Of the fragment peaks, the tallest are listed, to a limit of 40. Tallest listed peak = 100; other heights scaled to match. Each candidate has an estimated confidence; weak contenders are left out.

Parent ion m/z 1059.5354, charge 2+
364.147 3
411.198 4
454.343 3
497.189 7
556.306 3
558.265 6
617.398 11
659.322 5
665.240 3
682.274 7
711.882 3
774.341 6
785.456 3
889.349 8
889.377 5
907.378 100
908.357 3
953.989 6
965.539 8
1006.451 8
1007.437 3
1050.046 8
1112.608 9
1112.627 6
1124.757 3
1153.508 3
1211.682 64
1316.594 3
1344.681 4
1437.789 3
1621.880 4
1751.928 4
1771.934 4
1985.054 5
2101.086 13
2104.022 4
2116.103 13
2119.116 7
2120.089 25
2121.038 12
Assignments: [(497.189, "y4"), (682.274, "y6 +GQ"), (907.378, "y8 +PQ"), (1006.451, "y9 +V"), (1153.508, "y10 +F"), (1316.594, "y11 +Y"), (454.343, "b4"), (617.398, "b5 +Y"), (965.539, "b8 +ANY"), (1112.608, "b9 +F"), (1211.682, "b10 +V"), (1621.880, "b14"), (1985.054, "b17 +FTD"), (665.240, "y6-NH3"), (889.377, "y8-H2O"), (785.456, "b7-NH3"), (1751.928, "b15-NH3"), (411.198, "internal PQGQ"), (558.265, "internal PQGQF")]
Proposed peptides:
- KLVIYANYFVPQGQFTDD (99%)
Theoretical neutral mass: 2117.0470 Da
Share of listed intensity explained: 64%
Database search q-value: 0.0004
From protein: DUF4843 domain-containing protein (D1632_03605, A0A3M7LHJ0)
Stretches of unproven order: K1-I4, A6-N7, P11-Q12, G13-Q14, F15-D17

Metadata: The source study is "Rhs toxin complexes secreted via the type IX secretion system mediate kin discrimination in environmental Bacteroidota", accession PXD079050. Species sampled: Chryseobacterium nematophagum. The proteins underwent trypsin digestion. MS used: timsTOF HT.